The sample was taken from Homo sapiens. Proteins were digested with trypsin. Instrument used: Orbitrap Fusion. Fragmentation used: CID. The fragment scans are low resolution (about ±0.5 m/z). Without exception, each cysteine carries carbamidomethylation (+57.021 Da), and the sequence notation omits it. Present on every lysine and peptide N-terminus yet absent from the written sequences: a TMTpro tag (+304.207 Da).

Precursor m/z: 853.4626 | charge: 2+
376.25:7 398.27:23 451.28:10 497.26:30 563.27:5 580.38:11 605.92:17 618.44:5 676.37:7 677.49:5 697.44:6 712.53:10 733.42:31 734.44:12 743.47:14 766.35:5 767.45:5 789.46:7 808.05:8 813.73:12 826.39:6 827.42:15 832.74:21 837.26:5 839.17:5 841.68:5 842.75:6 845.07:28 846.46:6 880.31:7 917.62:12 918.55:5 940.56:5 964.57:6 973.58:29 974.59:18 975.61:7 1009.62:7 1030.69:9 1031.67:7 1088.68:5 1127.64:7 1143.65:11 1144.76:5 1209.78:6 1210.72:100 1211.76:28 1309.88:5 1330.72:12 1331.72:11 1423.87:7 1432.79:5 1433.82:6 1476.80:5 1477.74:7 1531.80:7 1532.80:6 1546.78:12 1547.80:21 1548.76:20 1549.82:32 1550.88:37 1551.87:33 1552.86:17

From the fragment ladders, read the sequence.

Precursor record: m/z 853.4626 | charge 2+ | neutral mass 1704.911 Da.

The y series goes from the C-terminus, and its starting value is water plus a proton (19.018):
y(n) 563.27: +544.25 = a stretch that the mass alone does not identify
y(n) 676.37: +113.10 = L/I
y(n) 789.46: +113.09 = L/I
y(n) 973.58: +184.12 = possibly A + L/I, or P + S
y(n) 1088.68: +115.10 = D
y(n) 1330.72: +242.04 = possibly E + L/I, or N + Q
Between the last y ion and the whole peptide (MH+): 375.20 = A with the terminal +304.21

Stepping through the b ions from the N-terminus, beginning from a proton (1.007):
b1 376.25: +375.24 = A with the terminal +304.21
b3 618.44: +242.19 = possibly E + L/I, or N + Q
b4 733.42: +114.98 = D
b5 846.46: +113.04 = L/I
b6 917.62: +71.16 = A
b7 1030.69: +113.07 = L/I
b8 1143.65: +112.96 = L/I
b10 1432.79: +289.14 = possibly C(+57.02) + E
b11 1531.80: +99.01 = V
Interval from the last b ion to the full peptide (MH+ less H2O): 156.11 = R

Partial sequence: A<gap 242.19>DLALL<gap 289.14>VR. Read L as L or I.

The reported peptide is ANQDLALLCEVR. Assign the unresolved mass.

Gap 242.19 -> NQ (242.102)
Gap 289.14 -> C[+57.0215]E (289.073)
The peptide's calculated mass is 1704.915 Da.

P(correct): 0.99
Fragment matches: 563.27 y4+; 676.37 y5+; 789.46 y6+; 973.58 y8+; 1088.68 y9+; 1330.72 y11+; 376.25 b1+; 618.44 b3+; 733.42 b4+; 846.46 b5+; 917.62 b6+; 1030.69 b7+; 1143.65 b8+; 1432.79 b10+; 1531.80 b11+; 734.44 b4+ M+1; 918.55 b6+ M+1; 974.59 y8+ M+1; 1031.67 b7+ M+1; 1144.76 b8+ M+1; 1331.72 y11+ M+1; 1433.82 b10+ M+1; 1532.80 b11+ M+1